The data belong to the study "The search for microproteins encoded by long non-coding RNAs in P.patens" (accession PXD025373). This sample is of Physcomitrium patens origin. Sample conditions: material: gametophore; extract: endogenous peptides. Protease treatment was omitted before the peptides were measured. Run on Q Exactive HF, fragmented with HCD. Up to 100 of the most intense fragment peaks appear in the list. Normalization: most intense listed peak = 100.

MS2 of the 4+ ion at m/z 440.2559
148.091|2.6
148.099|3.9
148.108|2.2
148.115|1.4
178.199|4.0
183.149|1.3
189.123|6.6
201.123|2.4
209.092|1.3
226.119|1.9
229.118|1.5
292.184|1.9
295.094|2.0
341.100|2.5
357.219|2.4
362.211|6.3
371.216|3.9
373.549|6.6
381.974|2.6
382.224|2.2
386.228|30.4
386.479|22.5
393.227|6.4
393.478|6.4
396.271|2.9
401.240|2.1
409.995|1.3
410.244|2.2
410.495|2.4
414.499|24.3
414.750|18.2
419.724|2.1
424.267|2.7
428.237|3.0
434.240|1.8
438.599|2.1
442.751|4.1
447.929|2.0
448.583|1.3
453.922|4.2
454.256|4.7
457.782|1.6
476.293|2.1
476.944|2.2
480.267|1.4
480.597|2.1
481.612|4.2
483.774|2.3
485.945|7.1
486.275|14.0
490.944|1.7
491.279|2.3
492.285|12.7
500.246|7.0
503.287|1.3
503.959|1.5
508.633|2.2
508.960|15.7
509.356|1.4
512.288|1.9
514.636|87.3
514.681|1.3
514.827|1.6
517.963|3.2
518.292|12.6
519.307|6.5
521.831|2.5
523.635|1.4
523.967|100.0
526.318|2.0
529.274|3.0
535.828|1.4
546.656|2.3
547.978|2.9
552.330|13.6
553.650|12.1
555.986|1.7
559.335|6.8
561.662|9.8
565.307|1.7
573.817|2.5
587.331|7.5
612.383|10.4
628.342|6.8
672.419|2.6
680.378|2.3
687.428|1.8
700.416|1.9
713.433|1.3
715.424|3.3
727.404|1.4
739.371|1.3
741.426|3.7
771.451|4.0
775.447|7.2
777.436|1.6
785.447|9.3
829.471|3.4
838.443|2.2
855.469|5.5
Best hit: VERDKLNKYGRPLLG
Posterior probability: 99%
PTMs: none | Elemental formula: C78H132N24O22 | Bond coverage: 12 of 14 | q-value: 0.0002 | Source protein: Ribulose bisphosphate carboxylase large chain (rbcL, P34915) | Measured neutral mass: 1756.994 Da | Stretches of unproven order: R3-D4, G10-R11
Labelled peaks:
y2: 189.12
a2: 201.12
b2: 229.12
b6-H2O++: 362.21
b6++: 371.22
b7-NH3++: 419.72
internal GRPL: 424.27
b7++: 428.24
b11+++: 453.92
b11+++ M+1: 454.26
b8-NH3++: 483.77
b12+++: 486.28
b8++: 492.29
b4: 500.25
b13+++: 523.97
internal ERDK: 529.27
y14+++: 553.65
b14+++: 561.66
b9-NH3++: 565.31
b9++: 573.82
y6: 612.38
b5: 628.34
b11++: 680.38
a6: 713.43
b6: 741.43
y7: 775.45
b13++: 785.45
b7-NH3: 838.44
b7: 855.47